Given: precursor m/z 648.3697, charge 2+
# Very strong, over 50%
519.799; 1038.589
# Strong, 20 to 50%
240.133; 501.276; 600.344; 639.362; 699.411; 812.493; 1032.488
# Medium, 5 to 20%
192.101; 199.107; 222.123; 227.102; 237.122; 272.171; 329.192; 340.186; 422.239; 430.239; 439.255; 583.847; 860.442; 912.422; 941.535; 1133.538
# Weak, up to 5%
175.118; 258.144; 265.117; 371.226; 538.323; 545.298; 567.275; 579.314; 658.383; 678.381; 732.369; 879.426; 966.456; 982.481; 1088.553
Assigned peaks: 175.118 (y1 +R), 329.192 (y3 +PG), 430.239 (y4 +T), 501.276 (y5 +A), 600.344 (y6 +V), 699.411 (y7 +V), 812.493 (y8 +I), 941.535 (y9 +E), 1038.589 (y10 +P), 519.799 (y10++), 583.847 (y11++ +K), 258.144 (b2 +EK), 240.133 (b2-H2O), 579.314 (b5-H2O), 678.381 (b6-H2O), 340.186 (b6-NH3++), 639.362 (prec-H2O++), 199.107 (internal-TP), 227.102 (internal-PE), 371.226 (internal-VVAT), 439.255 (internal-PEIV), 538.323 (internal-PEIVV)
Peptide call: EKPEIVVATPGR
Estimated probability: 99%
Elemental formula: C57H98N16O18 | Bond coverage: 10 of 11 | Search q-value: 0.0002 | Order not fixed by the main ion series: P10-G11
Apparently also in the isolation window: YTGDSDLQLER (2+, m/z 648.81): 265.117 (b2), 545.298 (y4), 658.383 (y5), 860.442 (y7), 1032.488 (y9), 1133.538 (y10)

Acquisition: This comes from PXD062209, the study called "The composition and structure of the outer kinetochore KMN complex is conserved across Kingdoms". This one is from Arabidopsis thaliana. Conditions of this sample: material: cell suspension culture; extract: GSrhino affinity purification, on-bead digest. Peptides were produced with trypsin as the protease. Data acquired on Q Exactive.